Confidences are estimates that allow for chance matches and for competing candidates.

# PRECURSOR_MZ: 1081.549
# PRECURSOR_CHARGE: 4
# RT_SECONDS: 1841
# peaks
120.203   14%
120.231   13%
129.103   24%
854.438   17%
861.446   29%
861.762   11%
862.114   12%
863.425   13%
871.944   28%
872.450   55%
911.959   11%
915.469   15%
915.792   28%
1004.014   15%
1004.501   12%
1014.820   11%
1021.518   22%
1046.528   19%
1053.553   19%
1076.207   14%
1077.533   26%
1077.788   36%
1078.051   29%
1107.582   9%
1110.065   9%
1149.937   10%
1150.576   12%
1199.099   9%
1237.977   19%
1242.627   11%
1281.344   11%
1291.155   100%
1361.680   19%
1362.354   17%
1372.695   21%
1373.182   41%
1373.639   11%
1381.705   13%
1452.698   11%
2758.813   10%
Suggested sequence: AAVNEQTYKDFLAKYPSYQVALDQLHNTPENRVTEGGR, low
Precursor neutral mass: 4322.167 Da
Marked peaks: 854.438 (y15^2+), 911.959 (y16^2+ +D), 1004.014 (y18^2+ +AL), 1053.553 (y19^2+ +V), 1199.099 (y21^2+ +YQ), 1242.627 (y22^2+ +S), 1291.155 (y23^2+ +P), 871.944 (b15^2+), 1372.695 (b24^2+), 915.469 (b24^3+), 1150.576 (b20-NH3^2+), 872.450 (b15^2+ isotope)

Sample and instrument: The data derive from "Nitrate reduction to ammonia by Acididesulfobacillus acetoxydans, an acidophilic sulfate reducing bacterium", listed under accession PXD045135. Sample from Acididesulfobacillus acetoxydans. Sample details: strain: DSM 29876; material: cells; medium: anoxic basal medium with glycerol and yeast extract; time: mid-exponential phase; treatment: nitrate as electron acceptor (20 mM nitrate). Enzyme used for proteolysis: trypsin. MS instrument: Orbitrap Exploris 480 | fragmentation: HCD.